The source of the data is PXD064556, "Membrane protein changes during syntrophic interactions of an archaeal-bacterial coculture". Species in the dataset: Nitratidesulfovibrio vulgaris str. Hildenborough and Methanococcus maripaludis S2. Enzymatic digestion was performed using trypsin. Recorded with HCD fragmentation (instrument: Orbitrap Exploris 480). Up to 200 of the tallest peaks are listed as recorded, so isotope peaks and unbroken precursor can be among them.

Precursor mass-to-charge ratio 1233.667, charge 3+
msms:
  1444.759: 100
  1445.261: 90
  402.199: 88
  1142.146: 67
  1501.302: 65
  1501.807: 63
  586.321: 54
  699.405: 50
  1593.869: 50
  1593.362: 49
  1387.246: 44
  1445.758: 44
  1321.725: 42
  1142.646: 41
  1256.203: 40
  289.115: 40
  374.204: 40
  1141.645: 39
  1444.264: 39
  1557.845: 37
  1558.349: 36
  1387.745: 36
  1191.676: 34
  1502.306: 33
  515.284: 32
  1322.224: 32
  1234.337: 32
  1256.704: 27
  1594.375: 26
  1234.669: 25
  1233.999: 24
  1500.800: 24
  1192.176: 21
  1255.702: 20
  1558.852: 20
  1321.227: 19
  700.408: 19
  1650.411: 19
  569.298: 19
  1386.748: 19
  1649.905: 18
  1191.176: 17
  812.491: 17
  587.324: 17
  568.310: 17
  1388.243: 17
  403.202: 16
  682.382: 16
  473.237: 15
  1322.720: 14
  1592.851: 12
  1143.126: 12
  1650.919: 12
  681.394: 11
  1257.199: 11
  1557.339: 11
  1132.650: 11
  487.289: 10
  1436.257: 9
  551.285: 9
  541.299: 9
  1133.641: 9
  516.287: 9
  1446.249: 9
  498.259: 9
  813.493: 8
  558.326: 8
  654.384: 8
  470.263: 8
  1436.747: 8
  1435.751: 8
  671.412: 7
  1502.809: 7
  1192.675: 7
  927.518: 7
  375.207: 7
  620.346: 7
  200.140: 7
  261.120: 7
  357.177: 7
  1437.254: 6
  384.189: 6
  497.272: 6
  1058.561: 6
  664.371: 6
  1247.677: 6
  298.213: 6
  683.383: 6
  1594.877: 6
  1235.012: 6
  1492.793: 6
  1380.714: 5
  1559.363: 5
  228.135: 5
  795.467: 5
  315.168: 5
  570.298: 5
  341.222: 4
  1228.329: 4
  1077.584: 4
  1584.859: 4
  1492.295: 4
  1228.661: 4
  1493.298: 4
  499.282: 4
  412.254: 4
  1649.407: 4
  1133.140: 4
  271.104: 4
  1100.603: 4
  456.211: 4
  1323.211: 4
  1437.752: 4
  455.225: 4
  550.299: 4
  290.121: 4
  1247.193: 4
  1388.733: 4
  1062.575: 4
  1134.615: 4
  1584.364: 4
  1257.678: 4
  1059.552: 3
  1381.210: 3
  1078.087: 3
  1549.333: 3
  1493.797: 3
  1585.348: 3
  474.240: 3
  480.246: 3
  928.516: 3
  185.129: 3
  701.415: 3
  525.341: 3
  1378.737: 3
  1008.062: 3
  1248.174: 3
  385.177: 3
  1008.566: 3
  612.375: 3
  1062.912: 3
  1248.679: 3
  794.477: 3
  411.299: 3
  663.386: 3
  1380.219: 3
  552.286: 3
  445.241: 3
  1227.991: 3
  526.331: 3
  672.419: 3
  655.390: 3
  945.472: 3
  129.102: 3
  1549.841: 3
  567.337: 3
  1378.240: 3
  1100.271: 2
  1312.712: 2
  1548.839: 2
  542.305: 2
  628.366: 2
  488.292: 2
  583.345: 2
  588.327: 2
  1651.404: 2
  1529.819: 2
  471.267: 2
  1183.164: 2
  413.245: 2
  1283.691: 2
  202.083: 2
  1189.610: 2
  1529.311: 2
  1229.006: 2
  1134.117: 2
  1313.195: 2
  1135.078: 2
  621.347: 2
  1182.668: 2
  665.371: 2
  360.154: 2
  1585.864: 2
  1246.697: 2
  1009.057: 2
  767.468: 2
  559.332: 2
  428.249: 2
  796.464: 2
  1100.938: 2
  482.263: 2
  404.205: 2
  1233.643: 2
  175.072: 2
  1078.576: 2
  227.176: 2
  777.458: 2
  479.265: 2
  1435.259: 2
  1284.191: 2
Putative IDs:
  SSNIIALIDMMEVPAVQLQEIRDKIRDQMTLK: fairly confident
Modified residues: none | Elemental formula: C159H276N44O50S3 | Theoretical neutral mass: 3697.9569 Da | Intensity explained: 78% | Backbone bonds with an ion: 16 of 31 | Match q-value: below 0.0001 | Protein: Large ribosomal subunit protein uL10 (rpl10, Q6M0L1) | Position in protein: 27-58 | Observed mass: 3697.979 Da | Order not shown by the fragments: P14-V16, Q17-R22, K24-D27, Q28-K32
Peak labels: 620.35 is y5; 1132.65 is y9; 1247.68 is y10; 1008.06 is y16++; 1141.65 is y19++; 1191.18 is y20++; 1255.70 is y21++; 1321.23 is y22++; 1386.75 is y23++; 1444.26 is y24++; 1500.80 is y25++; 1557.34 is y26++; 1592.85 is y27++; 1649.41 is y28++; 175.07 is b2; 289.12 is b3; 402.20 is b4; 515.28 is b5; 586.32 is b6; 699.41 is b7; 812.49 is b8; 927.52 is b9; 1058.56 is b10; 1189.61 is b11; 129.10 is y1-H2O; 558.33 is y9-NH3++; 1182.67 is y20-NH3++; 1246.70 is y21-H2O++; 1247.19 is y21-NH3++; 1312.71 is y22-NH3++; 1378.24 is y23-NH3++; 1435.26 is y24-H2O++; 1435.75 is y24-NH3++; 1492.30 is y25-NH3++; 1548.84 is y26-NH3++; 1584.36 is y27-NH3++; 271.10 is b3-H2O; 384.19 is b4-H2O; 385.18 is b4-NH3; 497.27 is b5-H2O; 498.26 is b5-NH3; 568.31 is b6-H2O; 569.30 is b6-NH3; 681.39 is b7-H2O; 682.38 is b7-NH3; 794.48 is b8-H2O; 795.47 is b8-NH3; 261.12 is a3; 374.20 is a4; 487.29 is a5; 671.41 is a7; 1227.99 is precursor-NH3+++; 185.13 is internal-IA; 200.14 is internal-NI-CO; 202.08 is internal-SN; 227.18 is internal-II; 228.14 is internal-NI; 298.21 is internal-IIA; 315.17 is internal-SNI; 341.22 is internal-NII; 411.30 is internal-IIAL; 412.25 is internal-NIIA; 413.25 is internal-ALID; 428.25 is internal-SNII; 474.24 is internal-QMTL; 290.12 is b3 iso1; 375.21 is a4 iso1; 403.20 is b4 iso1; 404.21 is b4 iso2; 488.29 is a5 iso1; 516.29 is b5 iso1; 570.30 is b6-NH3 iso1; 587.32 is b6 iso1; 588.33 is b6 iso2; 621.35 is y5 iso1; 672.42 is a7 iso1; 683.38 is b7-NH3 iso1; 700.41 is b7 iso1; 701.42 is b7 iso2; 796.46 is b8-NH3 iso1; 813.49 is b8 iso1; 928.52 is b9 iso1; 1008.57 is y16++ iso1; 1142.15 is y19++ iso1; 1142.65 is y19++ iso2; 1183.16 is y20-NH3++ iso1; 1191.68 is y20++ iso1; 1192.18 is y20++ iso2; 1192.68 is y20++ iso3; 1228.33 is precursor-NH3+++ iso1; 1228.66 is precursor-NH3+++ iso2; 1229.01 is precursor-NH3+++ iso3; 1248.68 is y10 iso1; 1256.20 is y21++ iso1; 1256.70 is y21++ iso2; 1257.20 is y21++ iso3; 1321.73 is y22++ iso1; 1322.22 is y22++ iso2; 1322.72 is y22++ iso3; 1378.74 is y23-NH3++ iso1; 1387.25 is y23++ iso1; 1387.75 is y23++ iso2; 1388.24 is y23++ iso3; 1436.26 is y24-NH3++ iso1; 1436.75 is y24-NH3++ iso2; 1437.25 is y24-NH3++ iso3; 1444.76 is y24++ iso1; 1445.26 is y24++ iso2; 1445.76 is y24++ iso3; 1492.79 is y25-NH3++ iso1; 1493.30 is y25-NH3++ iso2; 1493.80 is y25-NH3++ iso3; 1501.30 is y25++ iso1; 1501.81 is y25++ iso2; 1502.31 is y25++ iso3; 1549.33 is y26-NH3++ iso1; 1549.84 is y26-NH3++ iso2; 1557.85 is y26++ iso1; 1558.35 is y26++ iso2; 1558.85 is y26++ iso3; 1584.86 is y27-NH3++ iso1; 1585.35 is y27-NH3++ iso2